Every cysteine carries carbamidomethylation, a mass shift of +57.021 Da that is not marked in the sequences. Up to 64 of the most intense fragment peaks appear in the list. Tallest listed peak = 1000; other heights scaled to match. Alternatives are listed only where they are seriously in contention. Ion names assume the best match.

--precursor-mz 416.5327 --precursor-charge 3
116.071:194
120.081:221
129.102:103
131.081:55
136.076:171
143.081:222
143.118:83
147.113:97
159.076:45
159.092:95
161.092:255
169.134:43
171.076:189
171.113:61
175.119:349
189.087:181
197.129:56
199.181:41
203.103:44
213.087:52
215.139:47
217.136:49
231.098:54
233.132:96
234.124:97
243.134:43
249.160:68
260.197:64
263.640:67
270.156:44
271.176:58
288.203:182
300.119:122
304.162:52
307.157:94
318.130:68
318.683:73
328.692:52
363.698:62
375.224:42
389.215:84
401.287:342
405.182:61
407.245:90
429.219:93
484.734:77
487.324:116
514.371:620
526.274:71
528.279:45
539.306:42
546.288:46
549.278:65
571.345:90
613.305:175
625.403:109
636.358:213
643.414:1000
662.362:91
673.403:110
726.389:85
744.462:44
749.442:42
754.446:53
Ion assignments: immonium F (120.081), y1+ (175.119), a2+ (234.124), y4++ (263.640), y5++ (307.157), y6++ (363.698), y3+ (389.215), y7++ (429.219), y8-H2O++ (484.734), y4+ (526.274), y5+ (613.305), y6+ (726.389)
Hits:
1. NFEMLSHVDR (secure, 99%)
Explained intensity: 19%; Protein: Zinc finger MYM-type protein 3 (ZMYM3, Q14202); Measured neutral mass: 1246.576 Da; Order taken from the database: N1-E3, V8-D9

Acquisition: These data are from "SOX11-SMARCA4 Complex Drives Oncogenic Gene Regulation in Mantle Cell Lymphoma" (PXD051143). The biological material was derived from Homo sapiens. Recorded for this sample: strain: JVM2; material: nuclear protein extract; genotype: BioID2-SOX11 fusion; treatment: doxycycline 0.1 ug/mL and biotin 50 uM; time: 24 h; extract: streptavidin pull-down of biotinylated proteins. Digested with trypsin. Tandem mass spectra were obtained on Orbitrap Fusion Lumos by means of HCD fragmentation.